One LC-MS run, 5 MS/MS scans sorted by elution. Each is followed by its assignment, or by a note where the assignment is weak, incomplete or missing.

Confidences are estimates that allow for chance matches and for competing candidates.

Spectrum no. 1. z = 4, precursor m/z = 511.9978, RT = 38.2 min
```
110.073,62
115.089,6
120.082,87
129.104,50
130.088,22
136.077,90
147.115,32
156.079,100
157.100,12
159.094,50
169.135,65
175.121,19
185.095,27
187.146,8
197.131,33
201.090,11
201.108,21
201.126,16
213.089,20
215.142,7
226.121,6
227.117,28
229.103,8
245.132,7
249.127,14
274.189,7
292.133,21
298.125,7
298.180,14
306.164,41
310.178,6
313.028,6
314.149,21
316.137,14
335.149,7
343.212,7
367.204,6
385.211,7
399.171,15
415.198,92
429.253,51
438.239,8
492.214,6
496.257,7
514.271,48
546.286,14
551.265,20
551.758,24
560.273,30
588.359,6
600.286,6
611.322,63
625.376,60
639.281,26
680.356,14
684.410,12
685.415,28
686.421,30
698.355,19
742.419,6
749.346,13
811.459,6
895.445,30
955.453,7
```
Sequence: QSHKYQAEFPMSPVTSAH
Match confidence: fairly high
Formula: C90H133N25O28S
Precursor mass error: +7.2 ppm
Bond coverage: 8 of 17
From protein: Leukocyte immunoglobulin-like receptor subfamily A member 3 (LILRA3, Q8N6C8)
Peak annotations: y1 (156.08); y2 (227.12); y3 (314.15); y4 (415.20); y5 (514.27); y6 (611.32); y6(2+) (306.16); y7 (698.36); b9(2+) (560.27); y5-H2O (496.26); b3-H2O (335.15); b9-H2O(2+) (551.27); b9-NH3(2+) (551.76); b10-NH3(2+) (600.29); SP-CO internal (157.10); PV-CO internal (169.14); SP internal (185.10); PV internal (197.13); AE internal (201.09); PM-CO internal (201.11); VT internal (201.13); PM internal (229.10); FP internal (245.13); YQ internal (292.13); PMS-H2O internal (298.13); PVT internal (298.18); PMS internal (316.14); SPVT internal (385.21); YQAE internal (492.21); Imm-H (110.07); Imm-F (120.08); Imm-Y (136.08)

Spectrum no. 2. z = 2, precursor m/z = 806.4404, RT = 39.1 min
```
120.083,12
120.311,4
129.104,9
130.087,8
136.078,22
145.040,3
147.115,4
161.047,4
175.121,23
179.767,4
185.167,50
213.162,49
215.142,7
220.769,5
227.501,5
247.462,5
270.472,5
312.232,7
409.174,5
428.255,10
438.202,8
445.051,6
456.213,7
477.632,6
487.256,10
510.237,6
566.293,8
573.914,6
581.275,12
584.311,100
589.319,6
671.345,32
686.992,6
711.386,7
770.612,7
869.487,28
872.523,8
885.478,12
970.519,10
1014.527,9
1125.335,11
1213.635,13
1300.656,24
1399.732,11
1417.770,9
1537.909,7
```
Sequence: LVVSGAAETLSPPQN[Deamidated]K
Match confidence: medium
Alternative assignments: LVVSGAAETLSPPQ[Deamidated]NK, very low
From protein: Leukocyte immunoglobulin-like receptor subfamily A member 3 (LILRA3, Q8N6C8)
Peak annotations, assuming the first: y1 (147.12); y4 (487.26); y5 (584.31); y6 (671.35); y8 (885.48); y9 (1014.53); y13 (1300.66); y14 (1399.73); b2 (213.16); b3 (312.23); y1-H2O (129.10); y1-NH3 (130.09); a2 (185.17); TL internal (215.14); PPQN[Deamidated] internal (438.20)

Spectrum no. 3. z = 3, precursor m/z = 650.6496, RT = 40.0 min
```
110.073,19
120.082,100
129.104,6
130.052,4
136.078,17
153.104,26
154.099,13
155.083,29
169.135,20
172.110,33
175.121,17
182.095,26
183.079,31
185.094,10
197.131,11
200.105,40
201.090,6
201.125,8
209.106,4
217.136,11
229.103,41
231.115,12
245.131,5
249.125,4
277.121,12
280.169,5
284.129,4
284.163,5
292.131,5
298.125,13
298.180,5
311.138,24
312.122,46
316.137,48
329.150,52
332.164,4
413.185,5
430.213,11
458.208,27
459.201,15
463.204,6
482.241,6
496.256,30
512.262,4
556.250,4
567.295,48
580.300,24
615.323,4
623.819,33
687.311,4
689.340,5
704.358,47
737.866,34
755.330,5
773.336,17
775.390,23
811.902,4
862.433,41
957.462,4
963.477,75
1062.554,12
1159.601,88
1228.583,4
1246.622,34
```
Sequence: QAEFPMSPVTSAHAGTYR
Match confidence: high
Formula: C85H128N24O27S
Precursor mass error: +8.6 ppm
Bond coverage: 14 of 17
Peak annotations: y1 (175.12); y4 (496.26); y5 (567.30); y6 (704.36); y7 (775.39); y8 (862.43); y9 (963.48); y9(2+) (482.24); y10 (1062.55); y11 (1159.60); y11(2+) (580.30); y12 (1246.62); y12(2+) (623.82); y13(2+) (689.34); y14(2+) (737.87); b2 (200.11); b3 (329.15); b2-H2O (182.10); b2-NH3 (183.08); b3-H2O (311.14); b3-NH3 (312.12); b4-H2O (458.21); b5-NH3 (556.25); b7-H2O (773.34); b12-H2O (1228.58); a2 (172.11); PV-CO internal (169.14); SP internal (185.09); PV internal (197.13); AE internal (201.09); VT internal (201.13); AH internal (209.11); FP-CO internal (217.14); PM internal (229.10); FP internal (245.13); EF-CO internal (249.13); EF internal (277.12); PVT-H2O internal (280.17); SPV internal (284.16); PMS-H2O internal (298.13); PVT internal (298.18); PMS internal (316.14); FPMS internal (463.20); PMSPV internal (512.26); Imm-H (110.07); Imm-F (120.08); Imm-Y (136.08)

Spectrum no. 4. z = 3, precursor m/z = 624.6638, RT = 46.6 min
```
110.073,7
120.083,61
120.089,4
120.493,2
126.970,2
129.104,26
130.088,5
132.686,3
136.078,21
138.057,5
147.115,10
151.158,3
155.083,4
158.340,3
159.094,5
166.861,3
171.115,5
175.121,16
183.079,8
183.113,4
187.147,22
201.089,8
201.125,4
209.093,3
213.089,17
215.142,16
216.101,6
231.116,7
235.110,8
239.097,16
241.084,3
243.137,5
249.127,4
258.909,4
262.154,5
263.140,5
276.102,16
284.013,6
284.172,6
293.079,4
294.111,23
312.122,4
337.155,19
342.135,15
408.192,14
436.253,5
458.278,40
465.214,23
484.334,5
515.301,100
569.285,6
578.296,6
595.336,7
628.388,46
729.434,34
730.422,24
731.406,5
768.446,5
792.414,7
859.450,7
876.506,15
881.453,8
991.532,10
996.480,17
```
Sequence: QPQAGLSQAN[Deamidated]FTLGPVSR
Match confidence: fairly high
Formula: C81H130N24O27
Precursor mass error: +8.5 ppm
Bond coverage: 8 of 17
Peak annotations: y1 (175.12); y2 (262.15); y4 (458.28); y5 (515.30); y6 (628.39); y7 (729.43); y8 (876.51); y9 (991.53); b9 (881.45); b10 (996.48); b2-NH3 (209.09); b3-NH3 (337.16); b4-NH3 (408.19); b5-NH3 (465.21); b6-NH3 (578.30); b8-H2O (792.41); GP internal (155.08); GL internal (171.12); LS-H2O internal (183.11); TL-CO internal (187.15); LS internal (201.13); TL internal (215.14); SQ internal (216.10); FT-H2O internal (231.12); FT internal (249.13); Imm-F (120.08)

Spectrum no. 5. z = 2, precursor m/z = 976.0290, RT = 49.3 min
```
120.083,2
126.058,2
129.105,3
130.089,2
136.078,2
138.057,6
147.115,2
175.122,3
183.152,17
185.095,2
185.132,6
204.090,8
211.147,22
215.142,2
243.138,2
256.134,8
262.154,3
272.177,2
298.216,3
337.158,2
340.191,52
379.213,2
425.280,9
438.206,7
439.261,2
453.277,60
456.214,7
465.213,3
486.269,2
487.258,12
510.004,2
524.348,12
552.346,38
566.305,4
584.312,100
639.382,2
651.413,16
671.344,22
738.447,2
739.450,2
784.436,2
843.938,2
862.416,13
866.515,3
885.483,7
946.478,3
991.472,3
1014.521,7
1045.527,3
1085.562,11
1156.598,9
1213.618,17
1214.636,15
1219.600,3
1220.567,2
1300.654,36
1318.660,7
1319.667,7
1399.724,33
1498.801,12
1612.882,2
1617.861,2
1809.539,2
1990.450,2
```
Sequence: PLELVVSGAAETLSPPQN[Deamidated]K
Match confidence: medium
Alternative assignments: PLELVVSGAAETLSPPQ[Deamidated]NK, very low
From protein: Leukocyte immunoglobulin-like receptor subfamily A member 3 (LILRA3, Q8N6C8)
Peak annotations, assuming the first: y1 (147.12); y4 (487.26); y5 (584.31); y6 (671.34); y7 (784.44); y8 (885.48); y9 (1014.52); y10 (1085.56); y11 (1156.60); y12 (1213.62); y13 (1300.65); y14 (1399.72); y15 (1498.80); b2 (211.15); b3 (340.19); b4 (453.28); b5 (552.35); b6 (651.41); b7 (738.45); b9 (866.52); y1-H2O (129.11); y1-NH3 (130.09); a2 (183.15); a4 (425.28); a5 (524.35); SP internal (185.10); TL internal (215.14); LE internal (243.14); PPQN[Deamidated] internal (438.21)

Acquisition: The sample originates from Homo sapiens. Fragmentation | HCD.